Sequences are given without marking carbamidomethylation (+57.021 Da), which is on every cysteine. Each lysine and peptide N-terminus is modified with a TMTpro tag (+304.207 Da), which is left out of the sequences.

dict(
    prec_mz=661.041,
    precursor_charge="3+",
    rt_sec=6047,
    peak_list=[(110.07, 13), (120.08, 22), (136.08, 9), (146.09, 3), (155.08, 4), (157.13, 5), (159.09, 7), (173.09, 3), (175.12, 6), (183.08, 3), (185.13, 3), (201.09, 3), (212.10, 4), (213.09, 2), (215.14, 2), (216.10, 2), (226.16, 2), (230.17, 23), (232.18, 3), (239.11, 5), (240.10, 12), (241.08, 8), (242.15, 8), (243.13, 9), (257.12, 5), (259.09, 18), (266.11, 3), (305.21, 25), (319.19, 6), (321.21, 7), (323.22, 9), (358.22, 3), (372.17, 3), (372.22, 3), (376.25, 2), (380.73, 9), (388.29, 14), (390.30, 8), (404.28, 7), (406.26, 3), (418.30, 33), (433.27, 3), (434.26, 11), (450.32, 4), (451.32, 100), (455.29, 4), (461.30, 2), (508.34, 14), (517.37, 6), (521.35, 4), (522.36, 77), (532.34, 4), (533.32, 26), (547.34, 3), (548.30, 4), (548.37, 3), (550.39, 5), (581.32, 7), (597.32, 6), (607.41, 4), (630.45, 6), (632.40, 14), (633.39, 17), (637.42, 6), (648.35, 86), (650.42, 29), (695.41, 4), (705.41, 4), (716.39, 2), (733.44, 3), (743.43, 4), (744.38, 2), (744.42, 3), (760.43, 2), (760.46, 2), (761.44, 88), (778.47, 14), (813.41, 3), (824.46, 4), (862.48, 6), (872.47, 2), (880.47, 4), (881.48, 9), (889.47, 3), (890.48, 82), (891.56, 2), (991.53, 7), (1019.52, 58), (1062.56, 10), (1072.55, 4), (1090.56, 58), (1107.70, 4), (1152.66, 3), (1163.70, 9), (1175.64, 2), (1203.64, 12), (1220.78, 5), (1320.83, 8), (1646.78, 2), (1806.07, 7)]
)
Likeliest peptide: LN[Deamidated]DLEEALQQAK
Assignment confidence: firm
Other contenders: none close
Modifications: deamidation on N2 | Molecular formula: C74[13C]14H147N17[15N]4O29 | Calculated mass: 1980.1025 Da | Explained intensity: 70% | Bonds covered: 11 of 11 | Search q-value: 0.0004 | Protein match: Keratin, type II cytoskeletal 2 epidermal (KRT2, P35908) | Location: 442-453 | Observed mass: 1980.101 Da | Residues whose order the peaks leave open: none
Fragment annotation:
157.13: internal-AL-CO
173.09: internal-EA-CO
183.08: internal-EA-H2O
185.13: internal-AL
201.09: internal-EA
215.14: internal-LE-CO
226.16: y1^2
241.08: internal-EE-H2O
242.15: internal-LQ
243.13: internal-LE
257.12: internal-QQ
259.09: internal-EE
305.21: tag ion
372.17: internal-LEE
390.30: a1
418.30: b1
451.32: y1
522.36: y2
533.32: b2
632.40: y3-H2O
633.39: y3-NH3
648.35: b3
650.42: y3
733.44: a4
743.43: b4-H2O
760.46: y4-H2O
761.44: b4
778.47: y4
862.48: a5
872.47: b5-H2O
890.48: b5
891.56: y5
991.53: a6
1019.52: b6
1062.56: a7
1072.55: b7-H2O
1090.56: b7
1175.64: a8
1203.64: b8

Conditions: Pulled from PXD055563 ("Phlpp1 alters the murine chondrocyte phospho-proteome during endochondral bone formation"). Derived from Mus musculus. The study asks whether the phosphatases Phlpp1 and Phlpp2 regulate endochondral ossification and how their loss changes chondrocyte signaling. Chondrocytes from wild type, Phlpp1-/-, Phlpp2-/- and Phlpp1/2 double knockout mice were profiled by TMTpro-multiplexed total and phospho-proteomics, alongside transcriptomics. Conditions of this sample: material: chondrocytes; extract: total protein (unenriched); fraction: 10. Protease used: trypsin. The experiment used Orbitrap Fusion Lumos as its mass spectrometer.